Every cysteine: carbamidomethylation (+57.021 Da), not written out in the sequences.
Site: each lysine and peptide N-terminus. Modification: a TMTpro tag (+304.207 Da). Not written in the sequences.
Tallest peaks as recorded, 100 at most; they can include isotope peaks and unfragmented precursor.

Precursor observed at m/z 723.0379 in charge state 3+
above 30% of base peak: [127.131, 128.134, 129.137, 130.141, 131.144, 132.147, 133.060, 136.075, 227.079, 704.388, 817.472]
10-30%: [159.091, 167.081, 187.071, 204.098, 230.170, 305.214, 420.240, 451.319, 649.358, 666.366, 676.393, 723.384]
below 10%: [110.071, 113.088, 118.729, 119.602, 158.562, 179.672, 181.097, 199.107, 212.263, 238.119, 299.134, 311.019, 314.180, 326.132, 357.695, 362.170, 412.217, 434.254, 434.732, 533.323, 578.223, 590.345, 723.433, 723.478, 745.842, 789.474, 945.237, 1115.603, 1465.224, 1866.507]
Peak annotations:
y_2 +AN: 204.10
b_1 +D: 420.24
b_2 +L: 533.32
b_3 +G: 590.35
b_4 +N: 704.39
b_5 +L: 817.47
b_8 +PSN: 1115.60
y_2-NH3: 187.07
a_4: 676.39
a_5: 789.47
internal TP-H2O: 181.10
internal TP: 199.11
internal PSN: 299.13
internal PTY: 362.17
internal NLPS: 412.22
immonium Y: 136.08
cleaved tag: 305.21
reporter ion: 127.13
reporter ion: 128.13
reporter ion: 129.14
reporter ion: 130.14
reporter ion: 131.14
reporter ion: 132.15
Interpretation: DLGNLPSNICTPTYLAN [probable]
Formula: C88[13C]7H152N22[15N]2O31S | Calculated monoisotopic mass: 2166.0952 Da | Precursor mass error: -1.5 ppm | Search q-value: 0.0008 | Cleavage: one end was not made by the enzyme | Order taken from the database: P6-N8, I9-L15, A16-N17

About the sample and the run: Cleavage enzyme: trypsin. Note that the instrument was Orbitrap Exploris 480. Charge deconvolution was applied to those fragments whose charge was readable.